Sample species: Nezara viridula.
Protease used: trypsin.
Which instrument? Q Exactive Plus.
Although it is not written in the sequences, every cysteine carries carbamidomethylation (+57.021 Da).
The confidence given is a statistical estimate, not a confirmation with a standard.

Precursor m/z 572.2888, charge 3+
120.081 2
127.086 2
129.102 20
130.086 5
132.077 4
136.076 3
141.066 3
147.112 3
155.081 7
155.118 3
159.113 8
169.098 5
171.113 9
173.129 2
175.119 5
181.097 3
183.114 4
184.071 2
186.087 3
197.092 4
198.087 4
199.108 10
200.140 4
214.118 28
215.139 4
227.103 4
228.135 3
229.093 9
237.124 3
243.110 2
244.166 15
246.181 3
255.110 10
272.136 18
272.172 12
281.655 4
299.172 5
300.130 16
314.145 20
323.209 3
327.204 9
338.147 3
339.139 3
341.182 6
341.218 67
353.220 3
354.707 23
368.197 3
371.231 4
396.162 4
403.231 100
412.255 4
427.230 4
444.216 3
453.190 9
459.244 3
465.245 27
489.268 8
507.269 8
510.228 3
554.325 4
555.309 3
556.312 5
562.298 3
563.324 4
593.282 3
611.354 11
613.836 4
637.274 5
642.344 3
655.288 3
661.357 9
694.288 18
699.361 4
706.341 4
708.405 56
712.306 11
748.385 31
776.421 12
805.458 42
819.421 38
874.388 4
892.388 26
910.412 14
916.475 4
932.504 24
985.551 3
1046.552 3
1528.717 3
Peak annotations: {"y9^2": 403.231, "y3": 341.218, "y8": 708.405, "y9": 805.458, "AAA internal": 214.118, "PPGAAA internal": 465.245, "b13-H2O": 892.388, "y8^2": 354.707, "y1-H2O": 129.102, "b11-H2O": 694.288, "a5": 272.136, "b5": 300.130, "y2": 244.166, "b13": 910.412, "b11": 712.306, "y7": 611.354, "PT internal": 199.108, "b4": 229.093, "y3^2": 171.113, "b8-H2O": 453.190, "GP internal": 155.081, "b10-H2O": 637.274, "AP internal": 169.098, "y1-NH3": 130.086, "y4": 412.255, "b7-H2O": 396.162, "y14-H2O^2": 613.836, "y17-H2O^2": 699.361, "y6": 554.325, "y1": 147.112, "b6-H2O": 339.139, "y3-H2O": 323.209, "y11-H2O": 985.551, "b10": 655.288, "GGA internal": 186.087, "y15-H2O^2": 642.344, "PT-H2O internal": 181.097, "GP-CO internal": 127.086, "GGGA internal": 243.110}
Best match: GGGGAGGGPSGPTPPGAAAPPK (firm, 99%)
Modifications: none
Molecular formula: C73H115N23O25
Monoisotopic mass: 1713.8434 Da
Precursor error: +0.7 ppm
Cleavages seen: 12 of 21
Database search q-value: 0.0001
Protein match: RRM domain-containing protein (NEZAVI_LOCUS15213, A0A9P0MX57)
Location: 338-359
Observed mass: 1713.845 Da
Residues the ladder does not order: G6-S10, P12-T13